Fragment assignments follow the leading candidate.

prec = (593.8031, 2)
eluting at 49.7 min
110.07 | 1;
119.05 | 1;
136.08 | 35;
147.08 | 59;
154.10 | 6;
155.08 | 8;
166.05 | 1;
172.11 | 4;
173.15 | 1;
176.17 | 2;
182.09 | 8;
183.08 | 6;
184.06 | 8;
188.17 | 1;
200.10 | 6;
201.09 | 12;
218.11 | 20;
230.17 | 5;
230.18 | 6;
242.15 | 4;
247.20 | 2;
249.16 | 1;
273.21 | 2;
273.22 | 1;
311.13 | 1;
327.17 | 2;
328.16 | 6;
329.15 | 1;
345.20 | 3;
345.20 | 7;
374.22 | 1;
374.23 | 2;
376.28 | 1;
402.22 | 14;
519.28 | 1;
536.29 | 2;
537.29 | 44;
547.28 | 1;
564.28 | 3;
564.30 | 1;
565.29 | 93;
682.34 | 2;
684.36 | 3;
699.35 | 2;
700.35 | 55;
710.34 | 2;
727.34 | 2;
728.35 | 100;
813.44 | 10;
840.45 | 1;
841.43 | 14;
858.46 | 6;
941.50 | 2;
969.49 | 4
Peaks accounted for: {"147.08": "y1", "218.11": "y2", "345.20": "b1", "402.22": "b2", "565.29": "b3", "728.35": "b4", "841.43": "b5", "969.49": "b6", "200.10": "y2-H2O", "201.09": "y2-NH3", "328.16": "y3-H2O", "329.15": "y3-NH3", "547.28": "b3-H2O", "710.34": "b4-H2O", "374.22": "a2", "537.29": "a3", "700.35": "a4", "813.44": "a5", "941.50": "a6", "242.15": "internal-IQ", "136.08": "immonium Y", "230.17": "tag ion"}
Top candidate: (+229.16)-DGYYIQAQ - very strong
PTMs: a TMT 6/10/11-plex tag on the N-terminus
Error: +4.0 ppm
Share of listed intensity explained: 84%
Source protein: GTP-binding nuclear protein Ran (RAN, P62826)
Protein positions: 77-84
Precursor neutral mass: 1185.592 Da
Cleavage: one end was not made by the enzyme
Stretches of unproven order: none

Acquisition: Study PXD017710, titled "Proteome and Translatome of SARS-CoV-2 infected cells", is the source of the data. This sample is of Homo sapiens origin. Conditions of this sample: run type: fraction series; material: cells; fraction: 2. Cleavage enzyme: trypsin. Instrument: Q Exactive HF; fragmentation: HCD.